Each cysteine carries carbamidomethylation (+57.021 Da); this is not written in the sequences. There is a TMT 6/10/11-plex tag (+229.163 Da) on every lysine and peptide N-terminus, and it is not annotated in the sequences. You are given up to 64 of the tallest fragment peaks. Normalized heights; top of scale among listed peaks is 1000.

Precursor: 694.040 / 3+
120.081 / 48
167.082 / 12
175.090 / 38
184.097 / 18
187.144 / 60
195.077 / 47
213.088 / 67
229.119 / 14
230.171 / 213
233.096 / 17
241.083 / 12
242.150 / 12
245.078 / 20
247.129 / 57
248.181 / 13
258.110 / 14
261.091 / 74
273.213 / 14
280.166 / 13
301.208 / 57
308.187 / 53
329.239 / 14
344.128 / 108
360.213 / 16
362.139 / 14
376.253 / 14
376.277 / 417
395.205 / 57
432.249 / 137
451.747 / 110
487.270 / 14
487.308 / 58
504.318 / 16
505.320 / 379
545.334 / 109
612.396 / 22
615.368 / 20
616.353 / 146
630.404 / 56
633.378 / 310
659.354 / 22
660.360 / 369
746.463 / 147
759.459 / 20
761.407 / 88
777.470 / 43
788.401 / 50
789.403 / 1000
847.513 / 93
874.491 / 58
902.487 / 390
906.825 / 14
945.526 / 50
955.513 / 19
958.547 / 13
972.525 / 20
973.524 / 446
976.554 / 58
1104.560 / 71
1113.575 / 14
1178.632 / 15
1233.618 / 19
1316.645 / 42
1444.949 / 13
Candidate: AMLDELAMETLQEK
Posterior probability: 0.99
Modifications: only the fixed ones | Backbone bonds with an ion: 13 of 13 | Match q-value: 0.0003 | Protein: GRIP1-associated protein 1 (GRIPAP1, Q4V328) | Stretches of unproven order: none
Peak annotations: 789.403 (b5) | 973.524 (b7) | 376.277 (y1) | 902.487 (b6) | 505.320 (y2) | 660.360 (b4) | 633.378 (y3) | 230.171 (whole tag) | 746.463 (y4) | 616.353 (y3-17) | 432.249 (b2) | 545.334 (b3) | 344.128 (int(MET-18)) | 847.513 (y5) | 761.407 (a5) | 261.091 (int(ME)) | 1104.560 (b8) | 976.554 (y6) | 487.308 (y2-18) | 874.491 (a6) | 301.208 (b1) | 308.187 (y3-18(2+)) | 945.526 (a7) | 1316.645 (b10-18) | 245.078 (int(DE)) | 615.368 (y3-18) | 955.513 (b7-18) | 1233.618 (b9) | 233.096 (int(ME-28)) | 1178.632 (y8) | 258.110 (int(QE)) | 229.119 (int(LD)) | 362.139 (int(MET)) | 273.213 (a1) | 958.547 (y6-18) | 242.150 (int(LQ))

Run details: This one is from Homo sapiens. Sample conditions: material: lung tissue; clinical group: never-smoker lung adenocarcinoma without EGFR or ALK alteration; extract: tryptic peptides, high-pH reversed-phase fraction, global proteome; fraction: 12. The proteins underwent trypsin digestion. Instrument used: Q Exactive. Fragmentation used: HCD.